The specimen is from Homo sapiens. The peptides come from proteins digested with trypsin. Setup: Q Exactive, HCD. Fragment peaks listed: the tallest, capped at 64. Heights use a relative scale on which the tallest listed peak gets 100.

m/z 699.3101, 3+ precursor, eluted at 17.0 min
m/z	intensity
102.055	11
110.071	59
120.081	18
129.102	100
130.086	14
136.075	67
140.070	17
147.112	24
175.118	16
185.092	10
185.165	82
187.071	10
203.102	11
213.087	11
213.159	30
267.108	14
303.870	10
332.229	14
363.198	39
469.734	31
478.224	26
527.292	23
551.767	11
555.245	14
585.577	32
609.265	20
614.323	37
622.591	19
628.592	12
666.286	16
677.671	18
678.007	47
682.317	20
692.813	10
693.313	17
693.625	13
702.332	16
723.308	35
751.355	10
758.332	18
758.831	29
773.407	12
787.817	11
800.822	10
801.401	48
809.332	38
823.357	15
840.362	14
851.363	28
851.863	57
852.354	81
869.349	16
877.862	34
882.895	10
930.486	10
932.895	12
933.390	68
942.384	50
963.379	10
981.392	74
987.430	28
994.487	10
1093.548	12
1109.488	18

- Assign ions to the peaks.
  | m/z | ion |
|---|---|
| 175.12 | y1 |
| 363.20 | y3 |
| 478.22 | y4 |
| 609.27 | y5 |
| 723.31 | y6 |
| 852.35 | y7 |
| 981.39 | y8 |
| 1109.49 | y9 |
| 555.25 | y9²⁺ |
| 809.33 | y13²⁺ |
| 877.86 | y14²⁺ |
| 585.58 | y14³⁺ |
| 942.38 | y15²⁺ |
| 628.59 | y15³⁺ |
| 666.29 | y16³⁺ |
| 213.16 | b2 |
| 840.36 | b7 |
| 987.43 | b8 |
| 963.38 | y8-H2O |
| 800.82 | y13-NH3²⁺ |
| 869.35 | y14-NH3²⁺ |
| 185.17 | a2 |
| 267.11 | int. EH |
| 102.06 | immonium E |
| 110.07 | immonium H |
| 120.08 | immonium F |

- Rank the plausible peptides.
  VIEHC[+57.0215]SNFKEENMDTSR (prob. 0.99)
Further peaks fit a co-eluting peptide: RGQTC[+57.0215]VVHYTGM[+15.9949]LEDGKK, 3+, precursor 699.01. Ions: y1 147.11, y3 332.23, b6 702.33, b7 801.40, y9 994.49